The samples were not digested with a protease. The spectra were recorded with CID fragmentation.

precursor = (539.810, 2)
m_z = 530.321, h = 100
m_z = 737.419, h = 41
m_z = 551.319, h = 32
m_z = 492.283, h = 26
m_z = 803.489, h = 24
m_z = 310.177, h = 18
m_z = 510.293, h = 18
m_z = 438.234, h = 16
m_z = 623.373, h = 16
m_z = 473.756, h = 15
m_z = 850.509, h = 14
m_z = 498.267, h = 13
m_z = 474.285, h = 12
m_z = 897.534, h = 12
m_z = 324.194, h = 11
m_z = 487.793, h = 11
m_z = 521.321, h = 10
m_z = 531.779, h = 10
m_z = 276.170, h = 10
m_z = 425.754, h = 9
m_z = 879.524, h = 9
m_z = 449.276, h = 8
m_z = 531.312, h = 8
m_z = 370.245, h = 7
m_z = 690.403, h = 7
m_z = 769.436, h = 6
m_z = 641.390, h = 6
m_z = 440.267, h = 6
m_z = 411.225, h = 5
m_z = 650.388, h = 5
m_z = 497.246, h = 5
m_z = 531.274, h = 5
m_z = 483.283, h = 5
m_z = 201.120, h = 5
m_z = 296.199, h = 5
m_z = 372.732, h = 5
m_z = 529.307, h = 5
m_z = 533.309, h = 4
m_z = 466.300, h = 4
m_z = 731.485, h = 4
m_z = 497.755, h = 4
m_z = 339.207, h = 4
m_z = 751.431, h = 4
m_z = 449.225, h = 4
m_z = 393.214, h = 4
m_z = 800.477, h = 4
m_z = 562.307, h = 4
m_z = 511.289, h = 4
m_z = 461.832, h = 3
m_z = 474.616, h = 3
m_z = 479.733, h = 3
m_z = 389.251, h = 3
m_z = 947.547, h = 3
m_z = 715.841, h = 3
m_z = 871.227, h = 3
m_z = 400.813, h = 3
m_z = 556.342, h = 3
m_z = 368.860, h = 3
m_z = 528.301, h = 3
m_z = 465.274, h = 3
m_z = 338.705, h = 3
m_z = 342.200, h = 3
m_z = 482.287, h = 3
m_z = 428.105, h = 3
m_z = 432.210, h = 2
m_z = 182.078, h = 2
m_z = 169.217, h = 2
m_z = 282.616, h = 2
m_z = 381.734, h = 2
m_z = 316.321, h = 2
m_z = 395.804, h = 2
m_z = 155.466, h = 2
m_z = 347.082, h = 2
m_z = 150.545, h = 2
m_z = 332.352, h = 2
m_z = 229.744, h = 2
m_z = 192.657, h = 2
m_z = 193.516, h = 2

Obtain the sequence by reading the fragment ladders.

Precursor at m/z 539.810 and 2+, hence neutral mass 1077.605 Da.

The y ions, taken from the C-terminus, build up from water plus a proton (19.018):
y1 182.078: +163.060 = Y
y2 310.177: +128.099 = K
y3 438.234: +128.057 = Q
y4 551.319: +113.085 = L/I
y5 650.388: +99.069 = V
y6 737.419: +87.031 = S
y7 850.509: +113.090 = L/I
From: last y ion; to: whole peptide (MH+); difference: 228.10 = tentatively D + L/I, or E + V, or M + P, or N + N, order unknown

b ions in order from the N-terminus, measured from a proton (1.007):
b(n) 342.200: +341.193 = an unread stretch
b(n) 528.301: +186.101 = tentatively S + V, order unknown
b(n) 641.390: +113.089 = L/I
b(n) 769.436: +128.046 = Q
b(n) 897.534: +128.098 = K
The whole peptide (MH+ - H2O) lies 163.07 above the last b ion, matching Y

Sequence with mass gaps: [228.10 Da]LSVLQKY. Leu and Ile weigh the same, so both are written L.

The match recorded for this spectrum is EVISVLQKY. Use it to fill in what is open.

228.10 Da is EV, whose residues add up to 228.111.
Peptide mass: 1077.607 Da (calculated).

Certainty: 99%
Annotated peaks: 182.078 y1, 310.177 y2, 438.234 y3, 551.319 y4, 650.388 y5, 737.419 y6, 850.509 y7, 425.754 y7(2+), 342.200 b3, 528.301 b5, 641.390 b6, 769.436 b7, 897.534 b8, 449.276 b8(2+), 533.309 y4-H2O, 324.194 b3-H2O, 411.225 b4-H2O, 510.293 b5-H2O, 623.373 b6-H2O, 751.431 b7-H2O, 879.524 b8-H2O, 440.267 b8-H2O(2+), 201.120 a2, 370.245 int LQK